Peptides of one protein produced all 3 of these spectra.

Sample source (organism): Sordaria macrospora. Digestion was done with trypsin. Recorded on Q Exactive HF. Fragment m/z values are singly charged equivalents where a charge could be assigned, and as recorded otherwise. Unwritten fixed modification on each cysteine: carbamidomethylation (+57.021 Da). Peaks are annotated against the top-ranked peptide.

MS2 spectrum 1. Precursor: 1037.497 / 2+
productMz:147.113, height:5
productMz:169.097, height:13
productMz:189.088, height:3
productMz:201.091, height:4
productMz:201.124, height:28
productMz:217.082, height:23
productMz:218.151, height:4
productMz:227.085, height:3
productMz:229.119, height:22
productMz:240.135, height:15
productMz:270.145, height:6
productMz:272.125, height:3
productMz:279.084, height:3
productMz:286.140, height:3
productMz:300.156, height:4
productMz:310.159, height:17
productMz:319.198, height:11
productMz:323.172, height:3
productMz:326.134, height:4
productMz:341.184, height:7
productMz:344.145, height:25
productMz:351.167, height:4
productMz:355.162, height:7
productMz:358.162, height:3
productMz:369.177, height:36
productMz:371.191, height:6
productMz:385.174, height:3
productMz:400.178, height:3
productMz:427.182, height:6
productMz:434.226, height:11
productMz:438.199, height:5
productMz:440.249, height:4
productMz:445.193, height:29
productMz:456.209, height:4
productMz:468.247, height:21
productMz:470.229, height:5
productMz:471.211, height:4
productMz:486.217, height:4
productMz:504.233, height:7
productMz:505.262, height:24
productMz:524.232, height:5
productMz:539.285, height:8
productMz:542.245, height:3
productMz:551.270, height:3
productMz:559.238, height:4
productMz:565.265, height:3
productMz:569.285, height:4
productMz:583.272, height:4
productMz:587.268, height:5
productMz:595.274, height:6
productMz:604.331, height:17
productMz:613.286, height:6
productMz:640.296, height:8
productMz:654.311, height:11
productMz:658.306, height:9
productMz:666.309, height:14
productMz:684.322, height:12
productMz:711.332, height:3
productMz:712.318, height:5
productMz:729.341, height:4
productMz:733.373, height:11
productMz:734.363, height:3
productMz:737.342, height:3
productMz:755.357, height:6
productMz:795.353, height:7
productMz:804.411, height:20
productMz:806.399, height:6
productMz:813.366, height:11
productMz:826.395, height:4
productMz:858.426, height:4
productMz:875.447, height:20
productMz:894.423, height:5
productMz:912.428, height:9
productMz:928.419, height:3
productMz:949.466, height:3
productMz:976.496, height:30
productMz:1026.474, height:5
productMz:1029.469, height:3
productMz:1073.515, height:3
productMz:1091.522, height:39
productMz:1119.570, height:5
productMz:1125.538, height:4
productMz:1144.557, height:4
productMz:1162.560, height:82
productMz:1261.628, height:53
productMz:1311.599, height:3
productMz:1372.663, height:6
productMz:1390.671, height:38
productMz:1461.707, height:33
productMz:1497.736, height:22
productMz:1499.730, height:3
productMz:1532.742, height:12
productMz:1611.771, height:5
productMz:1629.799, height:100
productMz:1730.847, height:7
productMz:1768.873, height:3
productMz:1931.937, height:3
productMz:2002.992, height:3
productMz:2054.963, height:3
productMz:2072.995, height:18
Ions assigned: 1629.80: y_17, 1162.56: y_12, 1261.63: y_13, 1091.52: y_11, 1390.67: y_14, 369.18: PAAE internal, 1461.71: y_15, 976.50: y_10, 445.19: b_4, 201.12: a_2, 344.15: b_3, 505.26: y_5, 217.08: DT internal, 229.12: b_2, 468.25: PAAEV internal, 804.41: y_8, 875.45: y_9, 604.33: y_6, 240.14: PAA internal, 666.31: b_7-H2O, 169.10: PA internal, 1532.74: y_16, 684.32: b_7, 434.23: y_4, 733.37: y_7, 319.20: y_3, 813.37: b_8, 912.43: b_9, 539.29: PAAEVA internal, 341.18: TPAA internal, 795.35: b_8-H2O, 1730.85: y_18, 371.19: AAEV internal, 613.29: b_6, 595.27: b_6-H2O, 427.18: b_4-H2O, 1372.66: y_14-H2O, 806.40: y_17-H2O^2+, 270.15: TPA internal, 147.11: y_1, 524.23: b_5-H2O, 894.42: b_9-H2O, 300.16: AEV internal, 1144.56: y_12-H2O, 218.15: y_2, 858.43: y_9-NH3, 326.13: b_3-H2O, 1073.52: y_11-H2O, 189.09: DT-CO internal, 385.17: DTPA internal, 542.25: b_5, 286.14: VAD internal, 272.13: AAE internal
Possible identities:
1. DLDTPAAEVADTAAEVADTAK 99%

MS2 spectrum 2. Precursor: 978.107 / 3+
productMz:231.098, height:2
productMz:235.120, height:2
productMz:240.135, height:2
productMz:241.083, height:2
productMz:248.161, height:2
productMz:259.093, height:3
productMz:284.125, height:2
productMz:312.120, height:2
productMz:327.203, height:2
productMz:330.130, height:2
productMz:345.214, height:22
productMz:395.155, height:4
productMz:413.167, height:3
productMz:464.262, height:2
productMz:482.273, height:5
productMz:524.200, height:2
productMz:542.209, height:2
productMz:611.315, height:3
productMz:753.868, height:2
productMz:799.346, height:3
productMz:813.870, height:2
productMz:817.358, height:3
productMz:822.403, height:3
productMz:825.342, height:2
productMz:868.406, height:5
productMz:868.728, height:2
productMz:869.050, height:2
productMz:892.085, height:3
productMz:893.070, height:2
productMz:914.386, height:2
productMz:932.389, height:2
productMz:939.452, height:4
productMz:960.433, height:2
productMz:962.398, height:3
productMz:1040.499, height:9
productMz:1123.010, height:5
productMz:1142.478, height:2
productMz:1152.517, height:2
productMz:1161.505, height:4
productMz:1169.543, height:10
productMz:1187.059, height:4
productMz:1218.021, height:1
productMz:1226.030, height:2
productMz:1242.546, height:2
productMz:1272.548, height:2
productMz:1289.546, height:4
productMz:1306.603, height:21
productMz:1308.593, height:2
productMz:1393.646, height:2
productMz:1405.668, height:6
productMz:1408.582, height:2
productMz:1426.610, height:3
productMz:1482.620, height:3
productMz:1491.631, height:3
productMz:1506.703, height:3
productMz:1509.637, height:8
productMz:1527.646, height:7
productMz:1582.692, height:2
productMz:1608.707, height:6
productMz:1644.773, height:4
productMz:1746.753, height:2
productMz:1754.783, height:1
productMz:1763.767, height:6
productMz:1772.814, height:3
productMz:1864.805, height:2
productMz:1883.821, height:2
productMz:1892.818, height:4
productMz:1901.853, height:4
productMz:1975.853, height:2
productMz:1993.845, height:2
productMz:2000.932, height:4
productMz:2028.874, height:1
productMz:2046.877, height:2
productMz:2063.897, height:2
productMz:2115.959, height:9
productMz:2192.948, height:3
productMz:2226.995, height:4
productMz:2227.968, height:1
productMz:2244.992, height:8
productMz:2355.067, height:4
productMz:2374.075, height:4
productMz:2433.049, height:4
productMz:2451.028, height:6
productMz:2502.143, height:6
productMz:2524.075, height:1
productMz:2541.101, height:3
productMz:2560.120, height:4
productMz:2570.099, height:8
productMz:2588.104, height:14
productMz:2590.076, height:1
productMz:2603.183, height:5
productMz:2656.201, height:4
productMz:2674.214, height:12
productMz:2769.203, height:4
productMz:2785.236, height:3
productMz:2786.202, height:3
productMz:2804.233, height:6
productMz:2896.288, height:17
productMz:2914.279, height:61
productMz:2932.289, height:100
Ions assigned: 345.21: y_3, 1306.60: y_11, 2588.10: b_22, 2674.21: y_23, 1169.54: y_10, 2115.96: y_18, 1040.50: y_9, 2244.99: y_19, 2570.10: b_22-H2O, 1509.64: b_13-H2O, 1527.65: b_13, 2502.14: y_21, 1405.67: y_12, 2451.03: b_21, 1763.77: b_15, 1608.71: b_14-H2O, 868.41: y_7, 482.27: y_4, 1123.01: y_19^2+, 2603.18: y_22, 2000.93: y_17, 2560.12: a_22, 1892.82: b_16, 1901.85: y_16, 1161.51: b_20^2+, 2227.00: y_19-H2O, 2656.20: y_23-H2O, 939.45: y_8, 2433.05: b_21-H2O, 2769.20: b_24-NH3, 1187.06: y_20^2+, 1289.55: b_11, 2355.07: y_20-H2O, 2192.95: b_19, 2786.20: b_24, 1772.81: y_15, 413.17: b_4-H2O, 259.09: b_2, 892.09: y_23^3+, 611.32: y_5, 1426.61: b_12, 2785.24: y_24-H2O, 1506.70: y_13, 817.36: b_7, 822.40: y_14^2+, 799.35: b_7-H2O, 464.26: y_4-H2O, 330.13: b_3, 231.10: a_2, 1226.03: b_21^2+, 312.12: b_3-H2O, 327.20: y_3-H2O, 542.21: b_5-H2O, 932.39: b_8, 1408.58: b_12-H2O, 248.16: y_2, 914.39: b_8-H2O, 1993.85: b_17, 241.08: b_2-H2O, 753.87: y_13^2+, 1152.52: y_10-NH3, 235.12: HP internal, 1393.65: y_24-NH3^2+, 2046.88: b_18-H2O, 1975.85: b_17-H2O, 1746.75: b_15-NH3, 813.87: b_14^2+, 1142.48: b_10-H2O, 1754.78: y_15-H2O, 2227.97: y_19-NH3
Possible identities:
1. EEATEKEDVEEHTVHETAQEEHPTK 99%

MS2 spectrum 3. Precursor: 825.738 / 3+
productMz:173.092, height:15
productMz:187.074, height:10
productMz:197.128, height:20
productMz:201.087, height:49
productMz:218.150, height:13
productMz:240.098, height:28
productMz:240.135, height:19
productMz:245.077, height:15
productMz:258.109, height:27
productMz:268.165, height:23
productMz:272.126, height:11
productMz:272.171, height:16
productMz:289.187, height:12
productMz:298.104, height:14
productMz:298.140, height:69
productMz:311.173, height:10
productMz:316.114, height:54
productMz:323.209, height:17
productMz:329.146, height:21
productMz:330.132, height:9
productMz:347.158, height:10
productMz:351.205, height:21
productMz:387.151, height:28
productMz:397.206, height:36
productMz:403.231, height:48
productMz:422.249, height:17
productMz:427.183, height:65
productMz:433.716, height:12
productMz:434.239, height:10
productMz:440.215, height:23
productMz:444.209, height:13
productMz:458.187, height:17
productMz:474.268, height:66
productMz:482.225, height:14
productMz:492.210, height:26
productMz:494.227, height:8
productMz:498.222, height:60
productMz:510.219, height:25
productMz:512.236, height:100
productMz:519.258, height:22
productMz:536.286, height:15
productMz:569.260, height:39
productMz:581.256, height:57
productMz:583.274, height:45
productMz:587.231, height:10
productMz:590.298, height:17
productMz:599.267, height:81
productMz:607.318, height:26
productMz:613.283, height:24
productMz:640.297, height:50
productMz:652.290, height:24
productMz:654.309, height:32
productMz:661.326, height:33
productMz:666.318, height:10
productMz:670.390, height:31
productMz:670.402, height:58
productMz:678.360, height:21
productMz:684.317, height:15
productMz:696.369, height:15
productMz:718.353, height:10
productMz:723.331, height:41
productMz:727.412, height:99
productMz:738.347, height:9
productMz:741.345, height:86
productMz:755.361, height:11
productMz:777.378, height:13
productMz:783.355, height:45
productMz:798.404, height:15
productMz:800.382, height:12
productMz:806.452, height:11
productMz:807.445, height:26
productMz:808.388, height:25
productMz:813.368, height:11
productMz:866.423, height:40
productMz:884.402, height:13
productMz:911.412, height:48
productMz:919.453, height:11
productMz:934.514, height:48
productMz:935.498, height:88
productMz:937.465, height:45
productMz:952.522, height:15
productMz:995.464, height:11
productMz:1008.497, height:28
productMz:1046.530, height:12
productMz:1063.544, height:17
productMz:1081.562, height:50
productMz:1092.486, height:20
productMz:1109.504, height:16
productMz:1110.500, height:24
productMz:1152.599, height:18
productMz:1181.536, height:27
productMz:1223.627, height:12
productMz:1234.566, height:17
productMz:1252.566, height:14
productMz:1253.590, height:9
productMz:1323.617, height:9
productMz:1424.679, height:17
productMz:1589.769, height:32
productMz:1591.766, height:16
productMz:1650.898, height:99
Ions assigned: 512.24: PVAED internal, 727.41: y_8, 935.50: y_10-NH3, 741.35: b_8, 599.27: PAEEAT internal, 298.14: PAE internal, 474.27: y_5, 427.18: PAEE internal, 498.22: PAEEA internal, 316.11: AED internal, 1081.56: y_11, 640.30: b_7, 403.23: y_4, 583.27: PVAEDA internal, 937.47: b_10, 723.33: b_8-H2O, 569.26: b_6, 397.21: PVAE internal, 661.33: y_14-NH3^2+, 670.39: y_7, 387.15: AEDA internal, 1008.50: b_11, 258.11: DAA internal, 807.45: y_9-NH3, 440.22: b_5, 268.17: PVA internal, 351.21: PGPV internal, 329.15: AEQ internal, 240.14: b_3, 1152.60: y_12, 1234.57: b_13-H2O, 1063.54: y_11-H2O, 536.29: PGPVAN internal, 952.52: y_10, 1252.57: b_13, 298.10: AED-H2O internal, 218.15: y_2, 289.19: y_3, 1223.63: y_13, 272.13: AAE internal, 919.45: b_10-H2O, 311.17: b_4, 330.13: AEE internal, 1323.62: b_14
Possible identities:
1. AAPAEEATPVAEDAAEQPGPVANAAK 99%

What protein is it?
AMP-activated protein kinase glycogen-binding domain-containing protein (SMACR_07073, A0A8S8ZLW7).

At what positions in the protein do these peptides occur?
EEATEKEDVEEHTVHETAQEEHPTK (612-636), AAPAEEATPVAEDAAEQPGPVANAAK (874-899), DLDTPAAEVADTAAEVADTAK (998-1018).

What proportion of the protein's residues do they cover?
The sequence coverage is 72 of 1369 residues, equal to 5%.